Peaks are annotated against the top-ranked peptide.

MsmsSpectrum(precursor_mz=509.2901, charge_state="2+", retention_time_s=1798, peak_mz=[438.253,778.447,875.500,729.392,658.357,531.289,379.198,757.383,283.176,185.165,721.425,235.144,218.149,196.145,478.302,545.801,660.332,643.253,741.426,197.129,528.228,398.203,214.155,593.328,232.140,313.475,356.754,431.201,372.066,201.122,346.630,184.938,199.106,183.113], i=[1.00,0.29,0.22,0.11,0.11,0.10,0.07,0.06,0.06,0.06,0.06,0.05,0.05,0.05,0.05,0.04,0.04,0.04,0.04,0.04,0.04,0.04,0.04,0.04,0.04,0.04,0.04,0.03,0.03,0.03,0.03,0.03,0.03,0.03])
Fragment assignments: y2 (218.149); y4 (478.302); y5 (593.328); y6 (721.425); y7 (778.447); y8 (875.500); y8^2 (438.253); y2-NH3 (201.122); internal-PGK (283.176); internal-PGKD (398.203); internal-PGKDFL (658.357)
Likeliest peptide: AAPGKDFLAK
Probability: 99%
Lower-ranked matches: -
Chemical formula: C47H76N12O13 | Monoisotopic mass: 1016.5655 Da | Precursor error: +0.2 ppm | Share of listed intensity explained: 64% | Backbone bonds with an ion: 6 of 9 | Protein: TIGR01777 family protein (CT0131, Q8KG37) | Residues: 142-151 | Measured neutral mass: 1016.566 Da | Order not fixed by the main ion series: F7-L8, A9-K10

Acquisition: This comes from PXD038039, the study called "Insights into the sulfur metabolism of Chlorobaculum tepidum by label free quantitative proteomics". In terms of species, the sample is from Chlorobaculum tepidum TLS. The protease here was trypsin. Fragmentation: HCD.